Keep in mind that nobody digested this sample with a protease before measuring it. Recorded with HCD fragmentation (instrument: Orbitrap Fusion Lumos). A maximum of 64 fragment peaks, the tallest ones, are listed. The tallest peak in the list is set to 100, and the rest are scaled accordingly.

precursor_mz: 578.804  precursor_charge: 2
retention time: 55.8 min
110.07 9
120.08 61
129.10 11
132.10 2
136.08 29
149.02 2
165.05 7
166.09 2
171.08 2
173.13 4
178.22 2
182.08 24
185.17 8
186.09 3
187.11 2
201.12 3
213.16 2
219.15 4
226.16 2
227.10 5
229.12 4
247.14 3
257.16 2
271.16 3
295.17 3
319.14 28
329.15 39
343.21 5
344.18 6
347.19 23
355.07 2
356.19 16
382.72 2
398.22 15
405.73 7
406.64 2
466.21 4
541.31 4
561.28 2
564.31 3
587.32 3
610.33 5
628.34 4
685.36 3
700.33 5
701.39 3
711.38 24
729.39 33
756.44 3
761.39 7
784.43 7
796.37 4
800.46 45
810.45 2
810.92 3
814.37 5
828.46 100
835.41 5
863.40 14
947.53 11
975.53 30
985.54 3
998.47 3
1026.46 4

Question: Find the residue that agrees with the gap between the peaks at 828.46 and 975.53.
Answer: The match is phenylalanine (F): gap 147.07, residue mass 147.07.

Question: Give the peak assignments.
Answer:
182.08: y(1) +Y
329.15: y(2) +F
343.21: b(3) +RSV
541.31: b(5) +PT
271.16: b(5)^2+
628.34: b(6) +S
729.39: b(7) +T
828.46: b(8) +V
975.53: b(9) +F
610.33: b(6)-18
711.38: b(7)-18
356.19: b(7)-18^2+
810.45: b(8)-18
405.73: b(8)-18^2+
701.39: a(7)
800.46: a(8)
947.53: a(9)
173.13: int. TV-28
187.11: int. SV
201.12: int. TV
219.15: int. VF-28
247.14: int. VF
120.08: imm F
136.08: imm Y

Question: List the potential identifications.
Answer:
#1 RSVPTSTVFY - 99%

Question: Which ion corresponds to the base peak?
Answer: The peak at m/z 828.46 comes from b(8), that is, the first 8 residues (RSVPTSTV), charge 1+.

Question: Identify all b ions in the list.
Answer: b3, b5, b6, b7, b8 and b9.

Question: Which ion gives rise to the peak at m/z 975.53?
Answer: The signal at m/z 975.53 is annotated b(9): the first 9 residues (RSVPTSTVF), charge 1+.

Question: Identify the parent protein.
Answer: Transketolase (TKT, P29401), residues 438 to 447.